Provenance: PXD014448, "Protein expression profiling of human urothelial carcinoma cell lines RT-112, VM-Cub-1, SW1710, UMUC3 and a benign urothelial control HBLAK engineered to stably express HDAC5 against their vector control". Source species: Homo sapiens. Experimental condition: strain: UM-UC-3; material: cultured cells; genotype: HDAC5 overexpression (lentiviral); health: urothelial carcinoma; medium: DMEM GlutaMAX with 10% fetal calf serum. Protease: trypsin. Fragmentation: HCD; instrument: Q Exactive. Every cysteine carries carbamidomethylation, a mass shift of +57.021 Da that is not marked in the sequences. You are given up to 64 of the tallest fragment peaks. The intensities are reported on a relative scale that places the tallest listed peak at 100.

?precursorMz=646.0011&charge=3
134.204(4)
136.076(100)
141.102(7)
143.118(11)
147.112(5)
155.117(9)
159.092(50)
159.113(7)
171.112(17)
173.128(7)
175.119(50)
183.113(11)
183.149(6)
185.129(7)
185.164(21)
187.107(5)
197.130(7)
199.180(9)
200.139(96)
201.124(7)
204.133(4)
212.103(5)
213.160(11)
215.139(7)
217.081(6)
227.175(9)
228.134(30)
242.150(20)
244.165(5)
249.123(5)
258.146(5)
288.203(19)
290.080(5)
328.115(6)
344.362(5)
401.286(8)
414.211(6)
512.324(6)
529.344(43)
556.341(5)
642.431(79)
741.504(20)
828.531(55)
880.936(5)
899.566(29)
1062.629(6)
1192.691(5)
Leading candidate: NIWDSEEYASVLQLLR
P(correct): 0.99
Runners-up: none
Mods: none; Elemental formula: C87H134N22O28; Error: +4.0 ppm; Matched intensity: 82%; From protein: Origin recognition complex subunit 3 (ORC3, Q9UBD5); Species: Homo sapiens
Interpreted peaks:
- y(1), 175.119
- y(2), 288.203
- y(3), 401.286
- y(4), 529.344
- y(5), 642.431
- y(6), 741.504
- y(7), 828.531
- y(8), 899.566
- y(9), 1062.629
- b(2), 228.134
- b(3), 414.211
- y(4)-NH3, 512.324
- a(2), 200.139
- int(SV-CO), 159.113
- int(VL-CO), 185.164
- int(SV), 187.107
- int(LL-CO), 199.180
- int(VL), 213.160
- int(SE), 217.081
- int(LL), 227.175
- int(LQ), 242.150
- int(ASV), 258.146
- imm Y, 136.076
- imm W, 159.092